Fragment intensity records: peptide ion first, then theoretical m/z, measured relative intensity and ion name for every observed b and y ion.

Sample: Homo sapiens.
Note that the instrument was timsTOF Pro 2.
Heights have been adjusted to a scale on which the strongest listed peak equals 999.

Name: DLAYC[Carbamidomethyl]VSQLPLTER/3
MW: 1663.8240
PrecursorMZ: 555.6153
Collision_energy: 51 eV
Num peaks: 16
175.12 242 y1
229.12 291 b2
300.16 317 b3
304.16 176 y2
308.18 127 y5^2
405.21 387 y3
463.22 209 b4
518.29 547 y4
615.35 999 y5
623.25 113 b5
722.32 135 b6
728.43 86 y6
856.49 45 y7
943.52 186 y8
1042.59 166 y9
1202.62 119 y10

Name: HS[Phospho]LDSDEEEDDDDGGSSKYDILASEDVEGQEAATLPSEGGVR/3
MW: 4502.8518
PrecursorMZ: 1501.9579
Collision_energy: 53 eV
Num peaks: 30
388.23 551 y4
604.30 528 y6
701.36 689 y7
735.23 746 b6
814.44 379 y8
915.49 436 y9
986.53 609 y10
993.32 539 b8
1057.56 999 y11
1186.61 586 y12
1195.43 471 b21^2
1237.39 379 b10
1251.97 896 b22^2
1287.49 735 b23^2
1314.66 792 y13
1331.00 666 b24^2
1352.42 287 b11
1371.69 528 y14
1395.52 597 b25^2
1461.70 528 y29^2
1500.73 746 y15
1567.09 781 b28^2
1576.73 379 y31^2
1582.47 241 b13
1634.24 632 y32^2
1696.51 586 b15
1724.16 574 b31^2
1783.55 218 b16
1902.26 321 b35^2
1930.90 539 y19

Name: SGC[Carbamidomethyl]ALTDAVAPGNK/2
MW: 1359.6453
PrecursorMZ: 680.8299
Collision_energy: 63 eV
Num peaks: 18
261.16 62 y2
305.09 243 b3
318.18 115 y3
376.13 192 b4
415.23 999 y4
486.27 163 y5
489.21 81 b5
585.34 57 y6
590.26 73 b6
656.37 55 y7
705.29 29 b7
771.40 269 y8
776.32 11 b8
872.45 104 y9
946.43 66 b10
985.53 27 y10
1056.57 10 y11
1216.60 30 y12

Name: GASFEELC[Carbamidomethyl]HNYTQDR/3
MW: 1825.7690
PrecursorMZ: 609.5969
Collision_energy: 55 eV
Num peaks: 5
519.25 852 y4
682.32 704 y5
796.36 606 y6
933.42 557 y7
1093.45 999 y8

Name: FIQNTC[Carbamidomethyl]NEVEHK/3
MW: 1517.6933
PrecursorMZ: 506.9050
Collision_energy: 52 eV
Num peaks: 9
261.16 999 b2
284.17 843 y2
413.21 739 y3
512.28 532 y4
641.33 532 y5
755.37 921 y6
915.40 298 y7
1016.45 454 y8
1130.49 584 y9